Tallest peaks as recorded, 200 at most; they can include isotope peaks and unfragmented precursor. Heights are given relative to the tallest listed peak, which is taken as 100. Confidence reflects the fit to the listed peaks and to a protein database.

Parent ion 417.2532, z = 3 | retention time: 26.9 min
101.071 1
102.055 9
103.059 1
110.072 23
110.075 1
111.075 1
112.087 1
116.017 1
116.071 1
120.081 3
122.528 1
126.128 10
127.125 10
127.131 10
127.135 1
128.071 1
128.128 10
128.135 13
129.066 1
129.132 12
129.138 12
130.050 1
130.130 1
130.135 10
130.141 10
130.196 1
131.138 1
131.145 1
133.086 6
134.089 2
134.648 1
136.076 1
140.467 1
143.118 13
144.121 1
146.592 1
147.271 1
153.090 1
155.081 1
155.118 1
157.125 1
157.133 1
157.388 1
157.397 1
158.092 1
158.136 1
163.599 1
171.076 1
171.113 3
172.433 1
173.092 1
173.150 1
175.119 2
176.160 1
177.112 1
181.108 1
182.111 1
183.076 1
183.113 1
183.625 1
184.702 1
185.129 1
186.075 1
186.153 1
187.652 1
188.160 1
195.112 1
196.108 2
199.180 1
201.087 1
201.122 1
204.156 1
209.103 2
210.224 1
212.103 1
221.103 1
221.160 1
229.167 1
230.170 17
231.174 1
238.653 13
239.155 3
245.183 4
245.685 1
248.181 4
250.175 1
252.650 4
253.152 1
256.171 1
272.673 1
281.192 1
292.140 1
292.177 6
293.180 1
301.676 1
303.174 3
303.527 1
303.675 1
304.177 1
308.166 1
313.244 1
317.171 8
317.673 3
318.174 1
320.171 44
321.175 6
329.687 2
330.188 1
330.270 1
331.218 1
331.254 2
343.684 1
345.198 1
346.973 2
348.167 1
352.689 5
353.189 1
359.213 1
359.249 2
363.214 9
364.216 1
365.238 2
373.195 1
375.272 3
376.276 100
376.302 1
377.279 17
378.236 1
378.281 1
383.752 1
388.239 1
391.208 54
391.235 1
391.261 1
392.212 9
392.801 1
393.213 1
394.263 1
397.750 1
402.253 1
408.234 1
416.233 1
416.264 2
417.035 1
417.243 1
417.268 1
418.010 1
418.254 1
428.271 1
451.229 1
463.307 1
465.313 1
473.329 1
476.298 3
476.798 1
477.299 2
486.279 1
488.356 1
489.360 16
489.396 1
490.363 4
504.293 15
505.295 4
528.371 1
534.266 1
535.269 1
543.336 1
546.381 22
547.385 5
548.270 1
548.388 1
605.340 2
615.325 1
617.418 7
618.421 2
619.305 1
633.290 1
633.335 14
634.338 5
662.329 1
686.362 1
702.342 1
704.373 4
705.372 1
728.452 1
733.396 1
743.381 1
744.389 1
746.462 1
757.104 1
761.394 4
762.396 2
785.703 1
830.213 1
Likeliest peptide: [+229.1629]-C[+57.0215]RSAGIK[+229.1629] - strong
Molecular formula: C47[13C]8H98N14[15N]2O14S | Theoretical neutral mass: 1248.7378 Da | Precursor mass error: -0.0 ppm | Intensity explained: 55% | Stretches of unproven order: C1-S3
Assigned peaks: 376.276 is y1 | 489.360 is y2 | 245.183 is y2(2+) | 546.381 is y3 | 617.418 is y4 | 633.335 is b3 | 317.171 is b3(2+) | 704.373 is b4 | 352.689 is b4(2+) | 761.394 is b5 | 359.249 is y1-NH3 | 528.371 is y3-H2O | 615.325 is b3-H2O | 308.166 is b3-H2O(2+) | 686.362 is b4-H2O | 343.684 is b4-H2O(2+) | 743.381 is b5-H2O | 605.340 is a3 | 733.396 is a5 | 101.071 is int(AG-CO) | 129.066 is int(AG) | 143.118 is int(GI-CO) | 171.113 is int(GI) | 112.087 is immonium R-NH3 | 230.170 is intact tag | 126.128 is tag reporter | 127.125 is tag reporter | 127.131 is tag reporter | 127.135 is tag reporter | 128.128 is tag reporter | 128.135 is tag reporter | 129.132 is tag reporter | 129.138 is tag reporter | 130.130 is tag reporter | 130.135 is tag reporter | 130.141 is tag reporter | 131.138 is tag reporter | 131.145 is tag reporter | 144.121 is int(GI-CO) isotope | 231.174 is intact tag isotope | 245.685 is y2(2+) isotope | 317.673 is b3(2+) isotope | 318.174 is b3(2+) 2nd isotope | 353.189 is b4(2+) isotope | 377.279 is y1 isotope | 378.281 is y1 2nd isotope | 490.363 is y2 isotope | 547.385 is y3 isotope | 548.388 is y3 2nd isotope | 618.421 is y4 isotope | 634.338 is b3 isotope | 705.372 is b4 isotope | 744.389 is b5-H2O isotope | 762.396 is b5 isotope

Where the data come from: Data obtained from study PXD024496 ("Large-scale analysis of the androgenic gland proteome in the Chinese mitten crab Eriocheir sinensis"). Species: Eriocheir sinensis. Proteome profiling of the androgenic gland of the Chinese mitten crab, part of a genome project that combined multiple omics to study sexual development. Androgenic gland samples from three crabs were analysed with no experimental groups. The sample: material: androgenic gland. The enzyme used for digestion was trypsin. Fragment spectra were generated by HCD and measured on Q Exactive HF.